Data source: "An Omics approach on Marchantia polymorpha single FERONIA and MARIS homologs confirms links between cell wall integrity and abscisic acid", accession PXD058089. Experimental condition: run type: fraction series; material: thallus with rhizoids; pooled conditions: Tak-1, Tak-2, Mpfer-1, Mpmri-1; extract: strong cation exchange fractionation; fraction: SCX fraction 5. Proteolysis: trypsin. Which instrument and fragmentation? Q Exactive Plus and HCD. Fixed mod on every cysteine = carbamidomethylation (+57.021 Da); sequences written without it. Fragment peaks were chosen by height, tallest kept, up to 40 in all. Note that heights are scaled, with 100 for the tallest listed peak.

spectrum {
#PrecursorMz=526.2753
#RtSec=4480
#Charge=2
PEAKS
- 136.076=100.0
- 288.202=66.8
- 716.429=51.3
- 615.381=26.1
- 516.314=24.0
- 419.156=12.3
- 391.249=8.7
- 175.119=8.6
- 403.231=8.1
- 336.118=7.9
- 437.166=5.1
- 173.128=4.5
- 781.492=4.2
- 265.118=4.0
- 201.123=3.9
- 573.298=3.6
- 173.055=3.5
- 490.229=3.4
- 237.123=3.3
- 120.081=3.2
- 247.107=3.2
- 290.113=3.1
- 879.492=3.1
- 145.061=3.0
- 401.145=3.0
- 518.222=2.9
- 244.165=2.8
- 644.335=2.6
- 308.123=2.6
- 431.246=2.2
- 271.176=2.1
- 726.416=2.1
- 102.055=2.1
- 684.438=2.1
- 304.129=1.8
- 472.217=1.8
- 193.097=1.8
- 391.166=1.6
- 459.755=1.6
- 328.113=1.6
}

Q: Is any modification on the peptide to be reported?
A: No reportable modification.

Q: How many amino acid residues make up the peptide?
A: 9 amino acid residues.

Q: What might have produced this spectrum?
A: DGYTVLDIR
Confidence in the match: 0.99

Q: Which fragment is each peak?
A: 175.119 y1; 288.202 y2; 403.231 y3; 516.314 y4; 615.381 y5; 716.429 y6; 879.492 y7; 173.055 b2; 336.118 b3; 437.166 b4; 271.176 y2-NH3; 431.246 y7-H2O^2+; 459.755 y8-H2O^2+; 419.156 b4-H2O; 518.222 b5-H2O; 145.061 a2; 308.123 a3; 173.128 internal TV-CO; 201.123 internal TV; 237.123 internal YT-CO; 247.107 internal YT-H2O; 265.118 internal YT; 136.076 imm Y

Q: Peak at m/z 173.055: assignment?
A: The ion at m/z 173.055 is b2, corresponding to the first 2 residues (DG), charge 1+.

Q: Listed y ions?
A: y1, y2, y3, y4, y5, y6 and y7.

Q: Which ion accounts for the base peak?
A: m/z 136.076 is identified as imm Y, representing the immonium ion of tyrosine.